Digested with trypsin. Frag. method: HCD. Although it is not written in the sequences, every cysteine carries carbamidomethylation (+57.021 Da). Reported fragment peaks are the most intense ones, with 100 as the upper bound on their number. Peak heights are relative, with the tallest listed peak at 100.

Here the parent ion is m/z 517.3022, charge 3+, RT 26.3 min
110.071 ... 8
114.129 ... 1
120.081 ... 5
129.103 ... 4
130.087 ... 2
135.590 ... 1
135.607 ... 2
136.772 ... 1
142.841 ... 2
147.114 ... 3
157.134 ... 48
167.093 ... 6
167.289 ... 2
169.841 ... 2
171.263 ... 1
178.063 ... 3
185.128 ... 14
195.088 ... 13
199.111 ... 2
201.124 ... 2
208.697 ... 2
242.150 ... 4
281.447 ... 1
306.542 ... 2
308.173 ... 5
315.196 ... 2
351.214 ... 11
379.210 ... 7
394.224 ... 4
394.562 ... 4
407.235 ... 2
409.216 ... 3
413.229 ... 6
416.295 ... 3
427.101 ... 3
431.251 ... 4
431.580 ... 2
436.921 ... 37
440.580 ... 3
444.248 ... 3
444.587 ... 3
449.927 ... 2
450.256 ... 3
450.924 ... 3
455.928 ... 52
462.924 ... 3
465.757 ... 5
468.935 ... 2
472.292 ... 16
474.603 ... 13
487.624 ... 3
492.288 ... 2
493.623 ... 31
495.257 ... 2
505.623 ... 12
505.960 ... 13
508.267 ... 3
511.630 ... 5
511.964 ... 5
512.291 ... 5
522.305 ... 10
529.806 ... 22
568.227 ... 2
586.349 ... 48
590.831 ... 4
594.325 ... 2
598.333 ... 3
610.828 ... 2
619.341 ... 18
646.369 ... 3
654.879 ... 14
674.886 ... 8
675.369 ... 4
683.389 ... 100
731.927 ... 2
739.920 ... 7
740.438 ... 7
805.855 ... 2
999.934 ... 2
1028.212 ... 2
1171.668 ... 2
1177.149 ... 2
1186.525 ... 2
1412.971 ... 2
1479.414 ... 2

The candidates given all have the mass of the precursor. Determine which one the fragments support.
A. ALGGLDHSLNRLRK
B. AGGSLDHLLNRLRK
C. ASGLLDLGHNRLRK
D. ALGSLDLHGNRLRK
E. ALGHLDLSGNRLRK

Option E.

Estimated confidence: almost certain, 99%
Peak assignments: 147.11 -> y1, 416.30 -> y3, 472.29 -> y8(2+), 529.81 -> y9(2+), 586.35 -> y10(2+), 654.88 -> y11(2+), 436.92 -> y11(3+), 683.39 -> y12(2+), 455.93 -> y12(3+), 493.62 -> y13(3+), 185.13 -> b2, 242.15 -> b3, 379.21 -> b4, 492.29 -> b5, 129.10 -> y1-H2O, 130.09 -> y1-NH3, 407.24 -> y7-NH3(2+), 646.37 -> y11-NH3(2+), 157.13 -> a2, 351.21 -> a4, 511.63 -> precursor-NH3(3+), 167.09 -> int GH-CO, 195.09 -> int GH, 201.12 -> int LS, 308.17 -> int LGH, 110.07 -> imm(H), 511.96 -> precursor-NH3(3+) 13C